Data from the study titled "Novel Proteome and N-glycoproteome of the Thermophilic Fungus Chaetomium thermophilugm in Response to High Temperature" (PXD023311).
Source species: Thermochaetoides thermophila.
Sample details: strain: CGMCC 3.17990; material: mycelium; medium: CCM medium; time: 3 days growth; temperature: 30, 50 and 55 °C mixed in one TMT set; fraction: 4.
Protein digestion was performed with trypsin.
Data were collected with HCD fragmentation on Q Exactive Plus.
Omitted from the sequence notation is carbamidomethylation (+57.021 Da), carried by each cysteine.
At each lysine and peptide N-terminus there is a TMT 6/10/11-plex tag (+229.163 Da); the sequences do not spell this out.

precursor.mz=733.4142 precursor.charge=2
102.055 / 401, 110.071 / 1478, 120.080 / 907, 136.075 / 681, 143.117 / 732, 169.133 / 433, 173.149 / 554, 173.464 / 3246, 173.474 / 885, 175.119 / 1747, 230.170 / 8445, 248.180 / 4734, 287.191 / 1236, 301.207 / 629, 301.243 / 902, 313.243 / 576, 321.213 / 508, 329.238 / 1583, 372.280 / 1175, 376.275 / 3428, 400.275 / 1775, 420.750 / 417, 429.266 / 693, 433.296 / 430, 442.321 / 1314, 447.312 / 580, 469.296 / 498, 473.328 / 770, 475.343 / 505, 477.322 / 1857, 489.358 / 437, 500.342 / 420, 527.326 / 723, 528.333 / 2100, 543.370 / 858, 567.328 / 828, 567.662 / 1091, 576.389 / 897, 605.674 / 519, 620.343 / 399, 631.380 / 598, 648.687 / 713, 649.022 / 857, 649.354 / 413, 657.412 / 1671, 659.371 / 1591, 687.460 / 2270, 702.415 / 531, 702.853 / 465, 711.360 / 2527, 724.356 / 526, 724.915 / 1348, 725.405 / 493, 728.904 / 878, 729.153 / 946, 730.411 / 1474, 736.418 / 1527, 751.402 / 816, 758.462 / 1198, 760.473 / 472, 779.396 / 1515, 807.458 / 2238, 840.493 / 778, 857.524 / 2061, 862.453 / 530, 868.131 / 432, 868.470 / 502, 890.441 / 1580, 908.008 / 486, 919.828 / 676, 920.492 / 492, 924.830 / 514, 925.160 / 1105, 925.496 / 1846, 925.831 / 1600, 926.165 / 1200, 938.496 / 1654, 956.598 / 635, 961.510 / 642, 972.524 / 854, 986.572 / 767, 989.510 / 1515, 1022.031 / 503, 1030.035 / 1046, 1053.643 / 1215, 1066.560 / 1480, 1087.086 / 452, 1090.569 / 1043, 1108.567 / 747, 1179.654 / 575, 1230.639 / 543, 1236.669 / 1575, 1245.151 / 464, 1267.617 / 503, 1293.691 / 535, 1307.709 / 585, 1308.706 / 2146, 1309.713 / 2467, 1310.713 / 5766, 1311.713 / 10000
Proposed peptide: GLQMACVTK
Probability correct: 0.99
PTMs: only the fixed ones; Formula: C57[13C]8H114N14[15N]2O17S2; Calculated monoisotopic mass: 1464.8198 Da; Matched intensity: 29%; Bond coverage: 8 of 8; Precursor neutral mass: 1464.814 Da
Fragment annotation:
230.170	tag ion
287.191	b1
372.280	a2
376.275	y1
400.275	b2
477.322	y2
500.342	a3
528.333	b3
576.389	y3
631.380	a4
659.371	b4
702.415	a5
730.411	b5
736.418	y4
807.458	y5
890.441	b6
920.492	y6-H2O
938.496	y6
961.510	a7
989.510	b7
1066.560	y7